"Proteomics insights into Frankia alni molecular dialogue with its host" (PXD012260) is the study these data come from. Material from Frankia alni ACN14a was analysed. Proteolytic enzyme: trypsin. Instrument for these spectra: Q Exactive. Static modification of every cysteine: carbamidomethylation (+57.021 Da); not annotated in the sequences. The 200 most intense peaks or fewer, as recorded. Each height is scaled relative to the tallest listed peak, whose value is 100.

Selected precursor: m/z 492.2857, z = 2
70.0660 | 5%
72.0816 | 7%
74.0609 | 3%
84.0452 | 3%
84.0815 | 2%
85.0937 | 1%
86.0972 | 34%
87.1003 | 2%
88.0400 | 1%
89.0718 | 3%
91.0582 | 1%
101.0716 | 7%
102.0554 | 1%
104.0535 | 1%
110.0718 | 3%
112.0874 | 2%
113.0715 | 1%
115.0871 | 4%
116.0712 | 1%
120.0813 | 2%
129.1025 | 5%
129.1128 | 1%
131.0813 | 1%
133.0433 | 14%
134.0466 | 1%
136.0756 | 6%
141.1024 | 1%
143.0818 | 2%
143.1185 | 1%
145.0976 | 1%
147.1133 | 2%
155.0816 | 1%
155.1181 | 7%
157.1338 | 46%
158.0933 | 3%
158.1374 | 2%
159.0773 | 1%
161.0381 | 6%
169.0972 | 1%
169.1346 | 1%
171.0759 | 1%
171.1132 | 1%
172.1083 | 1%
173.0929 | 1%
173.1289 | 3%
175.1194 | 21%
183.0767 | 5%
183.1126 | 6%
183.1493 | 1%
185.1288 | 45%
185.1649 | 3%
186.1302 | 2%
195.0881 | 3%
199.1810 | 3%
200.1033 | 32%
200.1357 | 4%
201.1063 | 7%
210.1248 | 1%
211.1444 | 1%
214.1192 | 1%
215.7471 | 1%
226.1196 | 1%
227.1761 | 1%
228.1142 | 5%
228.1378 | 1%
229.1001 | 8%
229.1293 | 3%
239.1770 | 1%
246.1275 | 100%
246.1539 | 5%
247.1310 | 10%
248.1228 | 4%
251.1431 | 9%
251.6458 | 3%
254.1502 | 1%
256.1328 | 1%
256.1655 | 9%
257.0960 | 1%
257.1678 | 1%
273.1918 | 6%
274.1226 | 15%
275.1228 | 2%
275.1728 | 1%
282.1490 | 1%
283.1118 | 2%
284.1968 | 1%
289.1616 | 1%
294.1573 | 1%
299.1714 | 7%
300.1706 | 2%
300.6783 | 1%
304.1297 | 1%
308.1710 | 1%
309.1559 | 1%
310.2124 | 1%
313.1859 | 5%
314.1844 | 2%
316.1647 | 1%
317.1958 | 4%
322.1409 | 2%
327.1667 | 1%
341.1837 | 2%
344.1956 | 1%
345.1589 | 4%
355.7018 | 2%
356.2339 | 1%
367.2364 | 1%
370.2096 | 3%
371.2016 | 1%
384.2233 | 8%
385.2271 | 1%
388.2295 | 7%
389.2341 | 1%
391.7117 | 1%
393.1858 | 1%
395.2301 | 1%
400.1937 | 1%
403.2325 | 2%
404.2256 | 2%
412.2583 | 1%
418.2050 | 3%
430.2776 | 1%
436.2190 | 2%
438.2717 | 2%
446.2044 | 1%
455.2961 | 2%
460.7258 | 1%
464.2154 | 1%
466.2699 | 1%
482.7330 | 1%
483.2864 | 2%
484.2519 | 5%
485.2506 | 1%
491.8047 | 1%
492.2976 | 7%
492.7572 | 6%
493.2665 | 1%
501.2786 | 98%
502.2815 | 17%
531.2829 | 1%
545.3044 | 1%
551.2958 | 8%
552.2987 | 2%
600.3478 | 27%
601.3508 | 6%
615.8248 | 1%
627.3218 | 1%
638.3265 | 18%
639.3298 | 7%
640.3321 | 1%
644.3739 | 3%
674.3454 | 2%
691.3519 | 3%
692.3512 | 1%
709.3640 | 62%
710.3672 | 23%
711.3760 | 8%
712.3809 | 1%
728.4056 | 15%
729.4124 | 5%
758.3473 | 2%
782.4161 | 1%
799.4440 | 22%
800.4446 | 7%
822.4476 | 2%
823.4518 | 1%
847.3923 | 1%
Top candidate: ALAQVPASAR
Reliability: 99%
Monoisotopic mass: 982.5560 Da
Mass error: +0.9 ppm
Bonds covered: 7 of 9
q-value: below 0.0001
Protein's organism: Frankia alni
Stretches of unproven order: A1-L2, A7-S8
Peaks accounted for:
175.1194  y1 +R
246.1539  y2 +A
404.2256  y4 +AS
501.2786  y5 +P
251.1431  y5(2+)
600.3478  y6 +V
300.6783  y6(2+)
728.4056  y7 +Q
799.4440  y8 +A
185.1288  b2 +AL
256.1655  b3 +A
384.2233  b4 +Q
158.0933  y1-NH3
229.1293  y2-NH3
316.1647  y3-NH3
484.2519  y5-NH3
355.7018  y7-H2O(2+)
782.4161  y8-NH3
391.7117  y8-NH3(2+)
466.2699  b5-NH3
157.1338  a2
131.0813  int AS-CO
141.1024  int PA-CO
159.0773  int AS
169.0972  int PA
172.1083  int AQ-CO
200.1033  int AQ
299.1714  int AQV
313.1859  int LAQ
327.1667  int PASA
412.2583  int LAQV
70.0660  P immonium
72.0816  V immonium
84.0452  Q-NH3 immonium
86.0972  L/I immonium
101.0716  Q immonium
112.0874  R-NH3 immonium
129.1128  R immonium
87.1003  L/I immonium isotope
158.1374  a2 isotope
186.1302  b2 isotope
201.1063  int AQ isotope
251.6458  y5(2+) isotope
257.1678  b3 isotope
385.2271  b4 isotope
485.2506  y5-NH3 isotope
502.2815  y5 isotope
601.3508  y6 isotope
729.4124  y7 isotope
800.4446  y8 isotope
Another precursor seems to contribute: CIASYAAAR (2+, m/z 491.74): b2 274.1226, y3 317.1958, b3 345.1589, y4 388.2295, y5 551.2958, y6 638.3265, y7 709.3640, y8 822.4476